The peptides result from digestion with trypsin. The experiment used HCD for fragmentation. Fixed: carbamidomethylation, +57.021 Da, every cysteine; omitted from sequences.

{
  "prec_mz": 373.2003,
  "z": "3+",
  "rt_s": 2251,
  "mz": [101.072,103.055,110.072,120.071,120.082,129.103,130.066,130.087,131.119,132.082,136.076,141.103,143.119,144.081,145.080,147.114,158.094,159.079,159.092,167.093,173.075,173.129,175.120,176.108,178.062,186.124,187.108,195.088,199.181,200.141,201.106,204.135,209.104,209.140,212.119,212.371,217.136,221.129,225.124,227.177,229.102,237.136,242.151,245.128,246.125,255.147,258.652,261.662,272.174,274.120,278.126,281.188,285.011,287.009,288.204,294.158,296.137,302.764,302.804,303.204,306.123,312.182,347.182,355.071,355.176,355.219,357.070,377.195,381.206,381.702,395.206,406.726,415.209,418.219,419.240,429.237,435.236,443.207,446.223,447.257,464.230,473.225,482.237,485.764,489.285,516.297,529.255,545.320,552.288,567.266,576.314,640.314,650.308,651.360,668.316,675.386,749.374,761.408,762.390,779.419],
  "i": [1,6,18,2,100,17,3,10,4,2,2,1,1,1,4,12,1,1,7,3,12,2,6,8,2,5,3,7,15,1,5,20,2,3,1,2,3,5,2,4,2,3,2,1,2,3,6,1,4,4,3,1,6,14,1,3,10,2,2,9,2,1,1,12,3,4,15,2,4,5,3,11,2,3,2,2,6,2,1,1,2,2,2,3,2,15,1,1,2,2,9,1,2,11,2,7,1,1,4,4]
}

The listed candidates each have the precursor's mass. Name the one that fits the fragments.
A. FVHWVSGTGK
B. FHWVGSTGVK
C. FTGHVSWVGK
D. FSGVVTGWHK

Option C, FTGHVSWVGK. Matching b and y ions: 4 for A, 3 for B, 10 for C and 2 for D.

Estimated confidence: very strong, 99%
Matched peaks: y1 at 147.114, y2 at 204.135, y3 at 303.204, y4 at 489.285, y5 at 576.314, y6 at 675.386, y7++ at 406.726, y8++ at 435.236, y9++ at 485.764, b4 at 443.207, y1-H2O at 129.103, y1-NH3 at 130.087, y2-H2O at 186.124, y2-NH3 at 187.108, a2 at 221.129, a4 at 415.209, GH-CO internal at 167.093, GH internal at 195.088, HV-CO internal at 209.140, HV internal at 237.136, SW-CO internal at 246.125, SW internal at 274.120, TGH-H2O internal at 278.126, GHV internal at 294.158, TGH internal at 296.137, TGHV internal at 395.206, Imm-H at 110.072, Imm-F at 120.082, Imm-W at 159.092